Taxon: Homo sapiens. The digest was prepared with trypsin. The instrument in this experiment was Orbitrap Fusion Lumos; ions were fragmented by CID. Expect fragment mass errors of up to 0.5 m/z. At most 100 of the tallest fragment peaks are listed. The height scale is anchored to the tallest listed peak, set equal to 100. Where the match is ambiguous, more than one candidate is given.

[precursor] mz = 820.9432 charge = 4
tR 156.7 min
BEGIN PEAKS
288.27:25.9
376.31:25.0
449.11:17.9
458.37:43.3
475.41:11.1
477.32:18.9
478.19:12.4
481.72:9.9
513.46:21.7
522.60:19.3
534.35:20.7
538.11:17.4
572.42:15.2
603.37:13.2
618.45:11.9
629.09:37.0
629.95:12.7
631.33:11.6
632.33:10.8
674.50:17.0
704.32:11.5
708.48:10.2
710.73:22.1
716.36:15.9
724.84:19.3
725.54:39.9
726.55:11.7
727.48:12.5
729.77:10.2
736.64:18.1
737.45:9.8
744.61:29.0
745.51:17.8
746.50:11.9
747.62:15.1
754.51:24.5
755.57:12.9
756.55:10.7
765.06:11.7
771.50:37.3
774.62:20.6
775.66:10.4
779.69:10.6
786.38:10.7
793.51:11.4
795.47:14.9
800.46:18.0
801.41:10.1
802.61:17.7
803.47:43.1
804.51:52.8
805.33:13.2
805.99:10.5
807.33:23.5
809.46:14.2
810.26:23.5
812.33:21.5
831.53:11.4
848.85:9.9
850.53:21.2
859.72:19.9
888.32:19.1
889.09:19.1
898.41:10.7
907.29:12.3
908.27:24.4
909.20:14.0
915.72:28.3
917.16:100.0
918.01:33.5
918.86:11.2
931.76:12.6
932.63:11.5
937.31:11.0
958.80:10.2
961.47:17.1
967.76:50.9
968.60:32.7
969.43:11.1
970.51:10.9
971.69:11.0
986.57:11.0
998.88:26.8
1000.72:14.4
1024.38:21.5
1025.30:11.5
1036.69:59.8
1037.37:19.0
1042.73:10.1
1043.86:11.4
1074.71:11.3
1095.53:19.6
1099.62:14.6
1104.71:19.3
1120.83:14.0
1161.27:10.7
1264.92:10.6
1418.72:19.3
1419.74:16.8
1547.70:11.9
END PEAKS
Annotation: {"y2": 288.27, "b5": 727.48, "y6": 754.51, "y6 iso1": 755.57, "y14++": 802.61, "y17++": 917.16, "b16++": 931.76, "b7": 961.47, "y18++": 967.76, "b8": 1074.71, "b19++": 1120.83}
Proposed sequence: [TMT6plex]-ALALEYALC[Carbamidomethyl]LTGDGLAHLQATDPQQLLR
Reliability: 0.99
Mods: a TMT 6/10/11-plex tag on the N-terminus and carbamidomethylation on C9
Formula: C142[13C]4H239N38[15N]O44S
Monoisotopic mass: 3279.7488 Da
Error: -1.6 ppm
Share of listed intensity explained: 16%
Bonds covered: 10 of 27
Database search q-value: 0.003
Source protein: Endoplasmic reticulum transmembrane helix translocase (ATP13A1, Q9HD20)
Protein positions: 802-829
Organism: Homo sapiens
Residues whose order the peaks leave open: A1-E5, Y6-A7, C9-L10, G12-G14, L15-A16, H17-Q19, A20-D22, P23-L26, L27-R28